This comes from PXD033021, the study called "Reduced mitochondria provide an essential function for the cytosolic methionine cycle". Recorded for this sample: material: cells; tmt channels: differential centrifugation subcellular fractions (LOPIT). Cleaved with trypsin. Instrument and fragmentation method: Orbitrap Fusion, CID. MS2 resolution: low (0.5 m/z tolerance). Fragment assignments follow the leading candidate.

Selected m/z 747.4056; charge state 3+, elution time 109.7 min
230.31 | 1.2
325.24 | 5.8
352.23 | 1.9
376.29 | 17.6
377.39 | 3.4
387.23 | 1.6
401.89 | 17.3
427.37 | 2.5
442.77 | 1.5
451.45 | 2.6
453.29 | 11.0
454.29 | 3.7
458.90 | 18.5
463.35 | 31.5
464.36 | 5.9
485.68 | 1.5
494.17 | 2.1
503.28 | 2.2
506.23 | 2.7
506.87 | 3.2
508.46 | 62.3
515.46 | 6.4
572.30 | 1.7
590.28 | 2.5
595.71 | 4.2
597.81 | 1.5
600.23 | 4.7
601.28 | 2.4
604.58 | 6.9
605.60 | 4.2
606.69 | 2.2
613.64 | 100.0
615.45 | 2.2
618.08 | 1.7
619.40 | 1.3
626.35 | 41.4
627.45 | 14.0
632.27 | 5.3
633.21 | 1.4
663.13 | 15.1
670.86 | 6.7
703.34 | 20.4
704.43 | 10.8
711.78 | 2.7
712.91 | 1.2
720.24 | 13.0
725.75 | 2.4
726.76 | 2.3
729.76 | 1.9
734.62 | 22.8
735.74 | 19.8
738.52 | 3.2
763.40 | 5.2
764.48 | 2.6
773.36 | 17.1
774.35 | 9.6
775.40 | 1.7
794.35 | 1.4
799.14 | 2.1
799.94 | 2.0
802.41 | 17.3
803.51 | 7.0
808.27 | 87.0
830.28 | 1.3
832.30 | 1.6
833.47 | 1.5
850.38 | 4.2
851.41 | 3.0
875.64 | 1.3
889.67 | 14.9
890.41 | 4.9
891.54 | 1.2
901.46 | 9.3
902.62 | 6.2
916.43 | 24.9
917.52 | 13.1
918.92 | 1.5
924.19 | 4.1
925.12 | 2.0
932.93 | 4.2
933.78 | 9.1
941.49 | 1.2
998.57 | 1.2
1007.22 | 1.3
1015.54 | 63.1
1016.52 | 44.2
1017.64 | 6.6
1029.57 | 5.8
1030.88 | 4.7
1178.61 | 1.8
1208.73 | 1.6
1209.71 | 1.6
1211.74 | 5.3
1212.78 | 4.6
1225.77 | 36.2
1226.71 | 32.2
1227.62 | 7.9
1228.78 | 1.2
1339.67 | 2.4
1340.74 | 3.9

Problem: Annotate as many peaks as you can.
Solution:
* 376.29 = y1 +K[+229.1629]
* 463.35 = y2 +S
* 626.35 = y3 +Y
* 773.36 = y4 +F
* 901.46 = y5 +Q
* 1029.57 = y6 +Q
* 515.46 = y6++
* 1225.77 = y8 +PV
* 613.64 = y8++
* 663.13 = y9++ +V
* 720.24 = y10++ +N
* 503.28 = b3 +[+229.1629]-SAD
* 632.27 = b4 +E
* 703.34 = b5 +A
* 802.41 = b6 +V
* 401.89 = b6++
* 916.43 = b7 +N
* 458.90 = b7++
* 1015.54 = b8 +V
* 508.46 = b8++
* 1211.74 = b10 +PV
* 1339.67 = b11 +Q
* 734.62 = b12++ +Q
* 808.27 = b13++ +F
* 889.67 = b14++ +Y
* 932.93 = b15++ +S
* 377.39 = y1 M+1
* 464.36 = y2 M+1
* 627.45 = y3 M+1
* 633.21 = b4 M+1
* 704.43 = b5 M+1
* 774.35 = y4 M+1
* 803.51 = b6 M+1
* 902.62 = y5 M+1
* 917.52 = b7 M+1
* 1016.52 = b8 M+1
* 1212.78 = b10 M+1
* 1226.71 = y8 M+1

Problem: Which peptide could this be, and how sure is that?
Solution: [+229.1629]-SADEAVNVPVQQFYSK[+229.1629]
P(correct): 99%
Also possible: none

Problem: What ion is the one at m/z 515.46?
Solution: Peak at m/z 515.46, assigned y6++: the last 6 residues (QQFYSK), charge 2+.

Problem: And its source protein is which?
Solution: Alpha amylase (PAPYR_4149, A0ABQ8UMR9), residues 386 to 401.

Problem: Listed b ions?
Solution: b3, b4, b5, b6, b7, b8, b10, b11, b12, b13, b14 and b15.